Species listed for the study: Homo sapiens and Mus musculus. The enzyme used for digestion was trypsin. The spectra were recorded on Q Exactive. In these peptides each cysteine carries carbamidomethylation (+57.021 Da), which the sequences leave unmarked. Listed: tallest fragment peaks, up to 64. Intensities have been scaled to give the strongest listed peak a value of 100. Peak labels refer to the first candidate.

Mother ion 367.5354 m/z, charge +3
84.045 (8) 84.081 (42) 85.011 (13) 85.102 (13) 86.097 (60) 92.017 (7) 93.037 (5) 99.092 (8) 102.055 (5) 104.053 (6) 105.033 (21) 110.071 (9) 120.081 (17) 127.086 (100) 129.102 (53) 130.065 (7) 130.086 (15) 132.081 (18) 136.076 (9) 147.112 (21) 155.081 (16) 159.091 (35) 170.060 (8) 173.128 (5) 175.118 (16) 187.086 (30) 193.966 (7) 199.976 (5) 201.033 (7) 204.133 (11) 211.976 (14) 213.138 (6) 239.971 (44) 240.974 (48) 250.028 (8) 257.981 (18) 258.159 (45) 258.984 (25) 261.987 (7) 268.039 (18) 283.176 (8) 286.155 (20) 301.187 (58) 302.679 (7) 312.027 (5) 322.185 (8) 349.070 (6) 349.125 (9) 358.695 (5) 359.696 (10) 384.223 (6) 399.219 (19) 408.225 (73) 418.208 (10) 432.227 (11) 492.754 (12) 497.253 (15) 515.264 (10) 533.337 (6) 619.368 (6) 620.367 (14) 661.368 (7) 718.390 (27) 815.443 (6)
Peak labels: y1 +K (147.11) | y2 +G (204.13) | y3 +P (301.19) | y4 +M (432.23) | y6 +TK (661.37) | y7 +G (718.39) | y7^2+ (359.70) | y8 +P (815.44) | y8^2+ (408.23) | b2 +VW (286.16) | y1-H2O (129.10) | y1-NH3 (130.09) | y3-H2O (283.18) | y6-H2O^2+ (322.19) | y8-H2O^2+ (399.22) | y9-NH3^2+ (492.75) | a2 (258.16) | internal PGTK (384.22) | internal GTKM (418.21) | internal PGTKM (515.26) | K-NH3 immonium (84.08) | M immonium (104.05) | W immonium (159.09)
Ranking:
  VWPGTKMPGK (prob. 0.99)
Modified residues: none; Formula: C51H81N13O12S; Monoisotopic mass: 1099.5848 Da; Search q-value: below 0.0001; Protein match: Large ribosomal subunit protein uL3m (MRPL3, P09001); Precursor neutral mass: 1099.584 Da; Stretches of unproven order: V1-W2, T5-K6